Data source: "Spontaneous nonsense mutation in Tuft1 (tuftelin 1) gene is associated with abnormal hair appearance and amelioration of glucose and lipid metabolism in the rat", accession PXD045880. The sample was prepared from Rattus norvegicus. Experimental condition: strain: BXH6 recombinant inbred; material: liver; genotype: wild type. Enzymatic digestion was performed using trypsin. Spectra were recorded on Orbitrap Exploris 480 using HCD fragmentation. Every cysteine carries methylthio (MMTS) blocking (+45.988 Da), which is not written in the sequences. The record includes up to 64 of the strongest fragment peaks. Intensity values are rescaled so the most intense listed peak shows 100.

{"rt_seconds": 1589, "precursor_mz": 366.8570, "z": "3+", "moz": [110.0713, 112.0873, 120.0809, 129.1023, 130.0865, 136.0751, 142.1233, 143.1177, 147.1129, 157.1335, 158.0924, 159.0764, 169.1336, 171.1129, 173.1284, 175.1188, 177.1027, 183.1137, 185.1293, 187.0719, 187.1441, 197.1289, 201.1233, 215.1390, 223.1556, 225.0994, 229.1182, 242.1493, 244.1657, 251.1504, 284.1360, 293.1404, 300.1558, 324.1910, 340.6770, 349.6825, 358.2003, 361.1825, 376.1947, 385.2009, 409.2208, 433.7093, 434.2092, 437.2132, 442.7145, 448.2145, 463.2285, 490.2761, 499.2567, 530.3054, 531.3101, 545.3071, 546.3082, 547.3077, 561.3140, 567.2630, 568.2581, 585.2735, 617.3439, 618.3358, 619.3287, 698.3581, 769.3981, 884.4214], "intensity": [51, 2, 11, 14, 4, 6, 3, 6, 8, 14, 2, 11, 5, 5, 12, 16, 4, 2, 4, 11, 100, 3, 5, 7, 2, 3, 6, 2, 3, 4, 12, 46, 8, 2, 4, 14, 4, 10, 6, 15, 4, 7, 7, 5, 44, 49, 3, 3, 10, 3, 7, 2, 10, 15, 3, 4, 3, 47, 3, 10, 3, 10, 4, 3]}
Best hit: TLDALHSGER
Est. probability: 99%
Theoretical neutral mass: 1097.5465 Da; Precursor error: +2.4 ppm; Matched intensity: 78%; From protein: Epiplakin 1 (Eppk1, A0A8I6AHY5); Precursor neutral mass: 1097.549 Da
Fragment ions:
110.0713: imm H
112.0873: imm R-NH3
157.1335: internal AL-CO
158.0924: y1-NH3+
159.0764: internal DA-CO
175.1188: y1+
185.1293: internal AL
187.0719: internal DA
187.1441: a2+
197.1289: b2-H2O+
201.1233: internal LD-CO
215.1390: b2+
223.1556: internal LH-CO
225.0994: internal HS
229.1182: internal LD
251.1504: internal LH
284.1360: y5-H2O++
293.1404: y5++
300.1558: internal LDA
340.6770: y6-H2O++
349.6825: y6++
361.1825: y3+
376.1947: y7-H2O++
385.2009: y7++
409.2208: internal ALHS
433.7093: y8-H2O++
434.2092: y8-H2O++ M+1
437.2132: internal DALH
442.7145: y8++
448.2145: y4+
499.2567: y9++
567.2630: y5-H2O+
585.2735: y5+
698.3581: y6+
769.3981: y7+
884.4214: y8+